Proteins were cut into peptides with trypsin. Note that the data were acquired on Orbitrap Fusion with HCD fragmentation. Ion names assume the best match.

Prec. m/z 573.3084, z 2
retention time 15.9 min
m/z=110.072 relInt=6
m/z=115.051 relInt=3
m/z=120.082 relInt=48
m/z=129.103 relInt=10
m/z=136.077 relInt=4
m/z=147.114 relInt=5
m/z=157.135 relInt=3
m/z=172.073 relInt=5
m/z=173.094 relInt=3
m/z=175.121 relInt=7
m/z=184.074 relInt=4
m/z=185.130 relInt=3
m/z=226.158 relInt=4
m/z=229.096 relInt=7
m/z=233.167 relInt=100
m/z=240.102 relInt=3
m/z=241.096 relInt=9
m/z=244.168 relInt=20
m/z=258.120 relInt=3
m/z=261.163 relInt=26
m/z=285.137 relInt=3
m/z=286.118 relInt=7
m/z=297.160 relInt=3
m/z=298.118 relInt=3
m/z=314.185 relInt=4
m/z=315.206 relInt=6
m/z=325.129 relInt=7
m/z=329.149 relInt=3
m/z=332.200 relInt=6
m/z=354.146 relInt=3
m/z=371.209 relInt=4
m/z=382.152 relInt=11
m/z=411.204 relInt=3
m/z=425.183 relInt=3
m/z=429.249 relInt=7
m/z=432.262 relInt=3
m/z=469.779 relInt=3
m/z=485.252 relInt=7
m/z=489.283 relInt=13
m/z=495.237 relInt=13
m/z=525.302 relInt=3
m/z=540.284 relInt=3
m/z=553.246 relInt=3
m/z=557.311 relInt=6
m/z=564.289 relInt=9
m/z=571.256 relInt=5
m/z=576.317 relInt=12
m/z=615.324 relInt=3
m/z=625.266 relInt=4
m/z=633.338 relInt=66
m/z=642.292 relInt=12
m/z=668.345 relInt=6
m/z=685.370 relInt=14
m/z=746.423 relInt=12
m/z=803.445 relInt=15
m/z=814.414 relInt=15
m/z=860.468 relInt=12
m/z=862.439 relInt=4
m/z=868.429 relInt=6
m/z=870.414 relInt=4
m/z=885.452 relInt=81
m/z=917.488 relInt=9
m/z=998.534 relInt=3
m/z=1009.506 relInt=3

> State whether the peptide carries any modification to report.
No, none to report.

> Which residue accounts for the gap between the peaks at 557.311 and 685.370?
The spacing comes out at 128.059. That corresponds to glutamine (Q), residue mass 128.059.

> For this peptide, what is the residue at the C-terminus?
K (lysine).

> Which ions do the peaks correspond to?
147.114	y1 +K
244.168	y2 +P
315.206	y3 +A
429.249	y4 +N
557.311	y5 +Q
685.370	y6 +Q
814.414	y7 +E
885.452	y8 +A
998.534	y9 +I
261.163	b2 +FI
332.200	b3 +A
129.103	y1-H2O
226.158	y2-H2O
540.284	y5-NH3
668.345	y6-NH3
868.429	y8-NH3
233.167	a2
157.135	int(IA-CO)
185.130	int(IA)
329.149	int(AEQ)
411.204	int(QNAP)
120.082	immonium F

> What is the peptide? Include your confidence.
{"FIAEQQNAPK": "99%"}

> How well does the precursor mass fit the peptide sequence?
Compared with the calculated m/z (573.3011), the error amounts to +12.7 ppm.